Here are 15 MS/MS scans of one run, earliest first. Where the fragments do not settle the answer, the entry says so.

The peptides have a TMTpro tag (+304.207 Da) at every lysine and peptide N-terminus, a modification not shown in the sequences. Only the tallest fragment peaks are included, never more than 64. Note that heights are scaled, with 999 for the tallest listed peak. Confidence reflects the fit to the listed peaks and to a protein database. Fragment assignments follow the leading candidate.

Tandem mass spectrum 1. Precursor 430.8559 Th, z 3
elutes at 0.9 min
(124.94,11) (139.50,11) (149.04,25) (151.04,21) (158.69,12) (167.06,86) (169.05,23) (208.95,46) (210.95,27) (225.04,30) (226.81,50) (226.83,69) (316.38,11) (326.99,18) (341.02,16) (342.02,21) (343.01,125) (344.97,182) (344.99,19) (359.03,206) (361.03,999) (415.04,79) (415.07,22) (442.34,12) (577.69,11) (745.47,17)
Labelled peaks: none
First choice: unknown

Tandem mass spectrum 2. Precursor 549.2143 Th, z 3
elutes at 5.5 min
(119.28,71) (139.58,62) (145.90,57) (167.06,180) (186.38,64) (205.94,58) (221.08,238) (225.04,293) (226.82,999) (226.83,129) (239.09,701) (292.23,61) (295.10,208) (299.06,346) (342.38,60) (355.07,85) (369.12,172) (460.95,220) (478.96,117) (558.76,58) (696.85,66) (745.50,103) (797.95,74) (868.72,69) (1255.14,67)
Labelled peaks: none
First choice: unidentified

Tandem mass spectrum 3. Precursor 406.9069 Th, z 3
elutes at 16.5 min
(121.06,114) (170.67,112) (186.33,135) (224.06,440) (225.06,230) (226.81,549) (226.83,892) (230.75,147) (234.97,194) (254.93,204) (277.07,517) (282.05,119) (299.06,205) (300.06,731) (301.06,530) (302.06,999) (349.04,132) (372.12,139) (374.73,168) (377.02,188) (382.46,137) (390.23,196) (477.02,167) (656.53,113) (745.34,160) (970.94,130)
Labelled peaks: none
First choice: no peptide assigned

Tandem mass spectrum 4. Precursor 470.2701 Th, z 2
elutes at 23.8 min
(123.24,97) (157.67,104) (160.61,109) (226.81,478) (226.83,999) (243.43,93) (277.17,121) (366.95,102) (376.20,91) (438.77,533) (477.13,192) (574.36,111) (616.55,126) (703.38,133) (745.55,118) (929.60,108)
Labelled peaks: none
First choice: no reliable match

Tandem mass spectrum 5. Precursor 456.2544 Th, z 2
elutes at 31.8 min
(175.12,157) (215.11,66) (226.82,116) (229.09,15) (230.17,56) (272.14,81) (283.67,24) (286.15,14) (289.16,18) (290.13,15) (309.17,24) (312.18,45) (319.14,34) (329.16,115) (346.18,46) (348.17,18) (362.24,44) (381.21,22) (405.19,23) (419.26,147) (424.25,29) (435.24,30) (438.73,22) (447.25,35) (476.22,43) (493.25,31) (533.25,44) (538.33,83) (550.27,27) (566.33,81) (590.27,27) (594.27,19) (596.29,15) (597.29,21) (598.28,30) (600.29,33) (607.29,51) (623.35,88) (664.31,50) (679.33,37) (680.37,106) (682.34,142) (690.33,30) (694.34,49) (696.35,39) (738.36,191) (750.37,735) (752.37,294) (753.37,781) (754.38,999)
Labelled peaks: 175.12: y_1; 419.26: b_2; 329.16: y_4-NH3; 680.37: b_5; 623.35: b_4; 538.33: a_3; 566.33: b_3; 272.14: y_3-NH3; 215.11: y_2-NH3; 346.18: y_4; 533.25: y_6-NH3; 362.24: b_1; 476.22: y_5-NH3; 447.25: prec-H2O²⁺; 319.14: int(GFGG); 493.25: y_5; 550.27: y_6; 289.16: y_3
First choice: GGFGGGR
Estimated confidence: highly likely
Formula: C33[13C]7H63N11[15N]2O11
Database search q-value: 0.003
Order not shown by the fragments: none

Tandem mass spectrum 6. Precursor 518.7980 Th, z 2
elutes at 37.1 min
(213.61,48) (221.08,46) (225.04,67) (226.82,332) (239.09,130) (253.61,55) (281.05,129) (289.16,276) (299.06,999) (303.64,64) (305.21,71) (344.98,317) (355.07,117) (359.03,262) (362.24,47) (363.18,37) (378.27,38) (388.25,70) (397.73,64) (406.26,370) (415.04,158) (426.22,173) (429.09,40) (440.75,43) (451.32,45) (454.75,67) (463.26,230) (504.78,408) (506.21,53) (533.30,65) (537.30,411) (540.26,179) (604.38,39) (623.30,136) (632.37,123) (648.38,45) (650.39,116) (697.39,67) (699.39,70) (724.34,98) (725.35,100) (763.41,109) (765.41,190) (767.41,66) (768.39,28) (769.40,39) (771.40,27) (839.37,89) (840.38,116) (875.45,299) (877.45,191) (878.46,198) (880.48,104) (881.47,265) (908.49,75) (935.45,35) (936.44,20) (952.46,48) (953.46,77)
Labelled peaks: none
First choice: unidentified
Part of the spectrum fits: TMLDTM[Oxidation]NHGGR (3+), giving 289.16: y_3; 426.22: y_4; 537.30: b_2; 540.26: y_5; 650.39: b_3; 765.41: b_4

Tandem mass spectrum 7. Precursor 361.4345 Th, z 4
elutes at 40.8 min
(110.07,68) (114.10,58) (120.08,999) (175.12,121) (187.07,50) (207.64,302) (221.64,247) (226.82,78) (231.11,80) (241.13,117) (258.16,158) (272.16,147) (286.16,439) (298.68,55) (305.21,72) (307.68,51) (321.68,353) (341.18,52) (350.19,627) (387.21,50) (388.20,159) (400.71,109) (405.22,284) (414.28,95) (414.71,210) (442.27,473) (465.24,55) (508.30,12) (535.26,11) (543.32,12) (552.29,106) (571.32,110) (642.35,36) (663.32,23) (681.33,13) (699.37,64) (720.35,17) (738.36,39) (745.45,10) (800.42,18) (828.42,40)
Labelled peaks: none
First choice: unidentified

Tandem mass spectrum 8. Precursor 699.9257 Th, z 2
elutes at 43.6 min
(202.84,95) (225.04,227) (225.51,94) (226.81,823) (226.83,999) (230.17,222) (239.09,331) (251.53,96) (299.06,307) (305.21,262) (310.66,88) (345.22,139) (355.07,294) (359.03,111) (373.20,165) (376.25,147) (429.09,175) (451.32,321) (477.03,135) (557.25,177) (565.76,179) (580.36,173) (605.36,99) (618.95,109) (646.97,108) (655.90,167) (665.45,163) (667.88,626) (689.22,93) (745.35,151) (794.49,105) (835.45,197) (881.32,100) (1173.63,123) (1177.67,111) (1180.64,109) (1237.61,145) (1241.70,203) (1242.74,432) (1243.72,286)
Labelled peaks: 451.32: y_1; 305.21: whole tag; 835.45: b_5; 665.45: y_3; 376.25: b_1; 794.49: y_4; 605.36: b_3
First choice: ATQETIK
Estimated confidence: more likely than not

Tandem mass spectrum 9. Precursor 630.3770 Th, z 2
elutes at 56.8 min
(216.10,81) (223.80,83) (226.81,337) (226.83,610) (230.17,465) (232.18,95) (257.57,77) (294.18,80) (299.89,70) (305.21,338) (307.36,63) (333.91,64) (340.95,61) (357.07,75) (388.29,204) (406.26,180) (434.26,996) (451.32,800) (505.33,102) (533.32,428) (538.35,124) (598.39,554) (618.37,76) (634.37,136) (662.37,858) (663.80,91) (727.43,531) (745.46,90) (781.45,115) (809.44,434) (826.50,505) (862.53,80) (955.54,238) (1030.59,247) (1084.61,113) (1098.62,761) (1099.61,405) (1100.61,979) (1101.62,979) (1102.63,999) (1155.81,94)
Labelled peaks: none
First choice: not identified

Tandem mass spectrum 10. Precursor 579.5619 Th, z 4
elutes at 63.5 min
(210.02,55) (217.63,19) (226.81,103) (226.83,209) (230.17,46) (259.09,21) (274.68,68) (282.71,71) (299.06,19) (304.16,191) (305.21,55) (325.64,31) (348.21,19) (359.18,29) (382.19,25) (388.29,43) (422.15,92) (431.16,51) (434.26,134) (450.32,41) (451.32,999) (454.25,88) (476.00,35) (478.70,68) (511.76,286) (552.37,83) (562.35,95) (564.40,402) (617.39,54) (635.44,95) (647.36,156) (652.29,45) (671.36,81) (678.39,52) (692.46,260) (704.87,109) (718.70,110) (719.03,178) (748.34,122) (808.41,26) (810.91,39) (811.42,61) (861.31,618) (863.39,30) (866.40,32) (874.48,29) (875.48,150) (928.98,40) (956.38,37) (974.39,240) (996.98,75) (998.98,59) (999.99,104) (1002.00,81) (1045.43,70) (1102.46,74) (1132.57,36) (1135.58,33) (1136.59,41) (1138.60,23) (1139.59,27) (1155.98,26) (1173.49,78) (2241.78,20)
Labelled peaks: 511.76: b_6²⁺; 304.16: y_2; 647.36: y_7²⁺; 704.87: y_8²⁺; 454.25: b_5²⁺; 671.36: b_11³⁺; 274.68: b_2²⁺; 811.42: y_10²⁺+i; 305.21: whole tag; 678.39: b_3-NH3; 810.91: y_10²⁺; 348.21: b_3²⁺
First choice: SRFPDDWKELEER
Estimated confidence: more likely than not

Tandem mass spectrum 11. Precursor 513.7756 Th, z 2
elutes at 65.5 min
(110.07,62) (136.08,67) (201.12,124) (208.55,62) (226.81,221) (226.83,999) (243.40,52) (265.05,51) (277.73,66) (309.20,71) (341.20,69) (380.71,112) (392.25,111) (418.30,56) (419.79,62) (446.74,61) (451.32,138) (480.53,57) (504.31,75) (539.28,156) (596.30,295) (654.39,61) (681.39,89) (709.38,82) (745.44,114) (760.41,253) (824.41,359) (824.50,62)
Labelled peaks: 824.41: b_5; 596.30: b_3; 760.41: b_5-CH4SO; 539.28: b_2; 392.25: b_1; 709.38: b_4
First choice: SM[Oxidation]GIDIA
Estimated confidence: more likely than not

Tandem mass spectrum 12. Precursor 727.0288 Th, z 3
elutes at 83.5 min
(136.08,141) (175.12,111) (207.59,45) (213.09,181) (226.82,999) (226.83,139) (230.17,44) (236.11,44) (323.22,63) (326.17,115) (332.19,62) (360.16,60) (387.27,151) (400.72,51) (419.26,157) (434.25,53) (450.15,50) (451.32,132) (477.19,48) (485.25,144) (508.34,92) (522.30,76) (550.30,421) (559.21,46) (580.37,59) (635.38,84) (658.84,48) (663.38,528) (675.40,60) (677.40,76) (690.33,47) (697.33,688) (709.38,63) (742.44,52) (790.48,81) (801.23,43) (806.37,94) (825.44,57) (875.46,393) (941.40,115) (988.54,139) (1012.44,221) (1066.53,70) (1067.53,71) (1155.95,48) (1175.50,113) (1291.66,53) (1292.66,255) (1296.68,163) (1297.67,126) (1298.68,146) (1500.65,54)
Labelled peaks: none
First choice: none found

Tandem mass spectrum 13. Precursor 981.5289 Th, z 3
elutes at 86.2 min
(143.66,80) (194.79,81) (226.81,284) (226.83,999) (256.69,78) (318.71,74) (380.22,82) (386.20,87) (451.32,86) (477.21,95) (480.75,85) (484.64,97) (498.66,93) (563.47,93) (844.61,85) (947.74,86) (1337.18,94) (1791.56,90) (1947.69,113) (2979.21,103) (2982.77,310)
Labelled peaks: none
First choice: unknown

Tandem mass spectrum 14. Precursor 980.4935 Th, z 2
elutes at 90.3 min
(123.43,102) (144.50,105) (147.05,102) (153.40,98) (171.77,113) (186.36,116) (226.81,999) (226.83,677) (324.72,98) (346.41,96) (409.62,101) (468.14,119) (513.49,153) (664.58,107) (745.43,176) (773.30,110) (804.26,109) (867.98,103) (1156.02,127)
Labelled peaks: none
First choice: unknown

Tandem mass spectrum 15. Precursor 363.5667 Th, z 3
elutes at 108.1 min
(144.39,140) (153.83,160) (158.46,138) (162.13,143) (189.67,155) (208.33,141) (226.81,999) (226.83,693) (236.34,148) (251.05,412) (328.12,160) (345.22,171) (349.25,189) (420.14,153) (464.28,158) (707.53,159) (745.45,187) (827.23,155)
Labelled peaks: none
First choice: no reliable match

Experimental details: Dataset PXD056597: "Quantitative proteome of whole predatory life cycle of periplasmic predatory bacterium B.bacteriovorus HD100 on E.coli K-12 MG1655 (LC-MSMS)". The sample comes from Bdellovibrio bacteriovorus HD100. Sample conditions: strain: HD100 and K-12 MG1655; material: cell pellet; genotype: wild type; medium: Ca/HEPES buffer. Proteins were proteolysed with trypsin. Instrument for these spectra: Orbitrap Fusion Lumos.